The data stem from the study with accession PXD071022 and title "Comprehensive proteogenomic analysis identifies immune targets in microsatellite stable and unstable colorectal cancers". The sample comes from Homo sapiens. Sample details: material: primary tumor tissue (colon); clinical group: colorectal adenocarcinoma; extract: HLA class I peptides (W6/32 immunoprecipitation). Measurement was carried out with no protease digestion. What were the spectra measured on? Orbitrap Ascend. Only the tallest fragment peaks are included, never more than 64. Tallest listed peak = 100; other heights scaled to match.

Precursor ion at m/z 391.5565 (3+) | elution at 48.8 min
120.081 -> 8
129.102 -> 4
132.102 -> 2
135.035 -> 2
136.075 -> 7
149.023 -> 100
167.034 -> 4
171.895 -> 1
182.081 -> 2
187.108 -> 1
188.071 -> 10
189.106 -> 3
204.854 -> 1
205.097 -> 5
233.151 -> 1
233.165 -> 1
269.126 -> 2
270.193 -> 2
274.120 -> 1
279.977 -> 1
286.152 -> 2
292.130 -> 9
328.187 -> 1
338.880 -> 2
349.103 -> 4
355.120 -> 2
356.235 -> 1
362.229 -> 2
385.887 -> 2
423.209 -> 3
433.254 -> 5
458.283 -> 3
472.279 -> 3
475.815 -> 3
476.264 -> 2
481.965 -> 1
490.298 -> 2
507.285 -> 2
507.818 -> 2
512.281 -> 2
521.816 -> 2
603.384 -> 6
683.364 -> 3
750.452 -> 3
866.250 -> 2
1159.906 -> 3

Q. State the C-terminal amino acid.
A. The residue is leucine or isoleucine (L/I).

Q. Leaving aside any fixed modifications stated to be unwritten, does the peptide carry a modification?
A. Negative.

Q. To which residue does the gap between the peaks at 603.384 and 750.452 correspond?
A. That is a gap of 147.068, so it matches phenylalanine (F) (residue mass 147.068).

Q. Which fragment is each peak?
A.
mz,ion
132.102,y1
233.151,y2
490.298,y4
603.384,y5
750.452,y6
286.152,b2
423.209,b3
683.364,b5
269.126,b2-NH3
512.281,b8-H2O++
120.081,Imm-F

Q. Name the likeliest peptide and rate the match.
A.
1) ERHFLRTTL, 0.99

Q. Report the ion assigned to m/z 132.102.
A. m/z 132.102 is assigned as y1, that is, the last residue (L), charge 1+.

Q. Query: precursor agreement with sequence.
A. Since the calculated m/z is 391.5560, the error works out to +1.3 ppm.